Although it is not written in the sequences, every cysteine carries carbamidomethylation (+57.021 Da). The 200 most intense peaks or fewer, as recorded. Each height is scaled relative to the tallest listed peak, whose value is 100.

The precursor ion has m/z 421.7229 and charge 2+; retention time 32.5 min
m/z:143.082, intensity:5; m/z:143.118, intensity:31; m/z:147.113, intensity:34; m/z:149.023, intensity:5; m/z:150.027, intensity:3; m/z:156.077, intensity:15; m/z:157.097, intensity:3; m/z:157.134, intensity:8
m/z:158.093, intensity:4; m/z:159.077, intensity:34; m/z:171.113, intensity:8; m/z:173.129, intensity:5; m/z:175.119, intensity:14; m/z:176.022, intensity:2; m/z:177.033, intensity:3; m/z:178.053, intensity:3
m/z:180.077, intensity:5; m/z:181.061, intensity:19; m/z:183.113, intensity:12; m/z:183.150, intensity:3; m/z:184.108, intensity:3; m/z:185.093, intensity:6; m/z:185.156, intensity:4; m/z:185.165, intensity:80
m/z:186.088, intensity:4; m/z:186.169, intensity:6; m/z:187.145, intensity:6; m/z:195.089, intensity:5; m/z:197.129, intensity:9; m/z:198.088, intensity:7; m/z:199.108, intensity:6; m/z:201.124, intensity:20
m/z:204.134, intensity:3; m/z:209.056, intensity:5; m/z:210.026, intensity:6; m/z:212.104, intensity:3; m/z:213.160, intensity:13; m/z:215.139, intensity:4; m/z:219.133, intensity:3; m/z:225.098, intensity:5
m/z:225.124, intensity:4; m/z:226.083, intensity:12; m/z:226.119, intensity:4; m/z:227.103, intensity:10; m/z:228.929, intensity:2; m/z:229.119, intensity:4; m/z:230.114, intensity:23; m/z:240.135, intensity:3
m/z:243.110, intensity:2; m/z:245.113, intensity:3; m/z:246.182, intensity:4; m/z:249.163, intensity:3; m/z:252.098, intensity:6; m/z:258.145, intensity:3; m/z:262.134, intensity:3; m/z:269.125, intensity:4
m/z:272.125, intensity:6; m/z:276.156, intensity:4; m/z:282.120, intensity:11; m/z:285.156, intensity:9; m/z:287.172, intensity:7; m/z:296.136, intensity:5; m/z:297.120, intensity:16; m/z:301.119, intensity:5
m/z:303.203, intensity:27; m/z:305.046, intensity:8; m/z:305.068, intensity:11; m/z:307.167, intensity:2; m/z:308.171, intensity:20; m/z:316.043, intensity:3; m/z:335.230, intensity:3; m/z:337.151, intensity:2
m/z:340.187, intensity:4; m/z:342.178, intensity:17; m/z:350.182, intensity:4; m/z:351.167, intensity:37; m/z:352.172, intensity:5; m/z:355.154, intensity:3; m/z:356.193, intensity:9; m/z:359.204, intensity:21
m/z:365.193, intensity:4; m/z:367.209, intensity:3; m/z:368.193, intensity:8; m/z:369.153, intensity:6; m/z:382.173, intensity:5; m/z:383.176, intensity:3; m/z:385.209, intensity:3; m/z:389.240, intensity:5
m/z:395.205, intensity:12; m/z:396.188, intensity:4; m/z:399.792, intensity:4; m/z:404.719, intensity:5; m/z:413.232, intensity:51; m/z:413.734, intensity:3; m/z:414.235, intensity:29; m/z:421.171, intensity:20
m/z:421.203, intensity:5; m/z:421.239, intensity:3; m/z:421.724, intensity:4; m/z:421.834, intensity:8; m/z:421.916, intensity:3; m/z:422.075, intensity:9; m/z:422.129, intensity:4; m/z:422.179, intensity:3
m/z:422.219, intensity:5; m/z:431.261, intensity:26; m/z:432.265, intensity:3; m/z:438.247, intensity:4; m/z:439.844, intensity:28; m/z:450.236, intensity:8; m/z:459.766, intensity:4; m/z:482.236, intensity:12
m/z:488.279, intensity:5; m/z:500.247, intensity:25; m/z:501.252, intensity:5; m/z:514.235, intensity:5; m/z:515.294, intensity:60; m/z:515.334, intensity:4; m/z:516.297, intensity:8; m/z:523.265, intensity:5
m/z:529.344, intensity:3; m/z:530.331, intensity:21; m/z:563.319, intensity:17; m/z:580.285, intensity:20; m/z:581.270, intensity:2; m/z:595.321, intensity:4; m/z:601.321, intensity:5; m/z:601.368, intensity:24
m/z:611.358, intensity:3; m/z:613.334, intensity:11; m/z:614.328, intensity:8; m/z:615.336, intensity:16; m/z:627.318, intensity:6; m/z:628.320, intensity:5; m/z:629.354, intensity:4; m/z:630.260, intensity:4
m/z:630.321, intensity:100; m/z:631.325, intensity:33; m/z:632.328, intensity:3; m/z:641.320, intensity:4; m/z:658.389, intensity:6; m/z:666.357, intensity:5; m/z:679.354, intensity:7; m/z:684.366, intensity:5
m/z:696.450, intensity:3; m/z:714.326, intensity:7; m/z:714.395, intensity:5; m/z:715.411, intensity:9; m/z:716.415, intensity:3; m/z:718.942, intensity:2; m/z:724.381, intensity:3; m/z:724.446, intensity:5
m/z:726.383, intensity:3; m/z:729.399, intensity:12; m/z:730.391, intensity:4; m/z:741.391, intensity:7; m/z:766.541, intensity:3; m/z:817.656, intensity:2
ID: TGAISGHSL
Match confidence: 80%
Peaks accounted for: y2 +SL at 219.133, y3 +H at 356.193, y5 +SG at 500.247, y6 +I at 613.334, y6 2+ at 307.167, y7 +A at 684.366, y8 +G at 741.391, b2 +TG at 159.077, b3 +A at 230.114, y2-H2O at 201.124, y4-H2O at 395.205, y5-H2O at 482.236, y6-H2O at 595.321, y7-H2O at 666.357, b3-H2O at 212.104, p 2+ at 421.724, y5 iso1 at 501.252

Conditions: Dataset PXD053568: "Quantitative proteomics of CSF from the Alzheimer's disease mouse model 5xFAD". Origin (species): Mus musculus. The sample: material: cerebrospinal fluid. Enzymatic digestion was performed using trypsin. Instrument used: Q Exactive HF. Fragmentation used: HCD.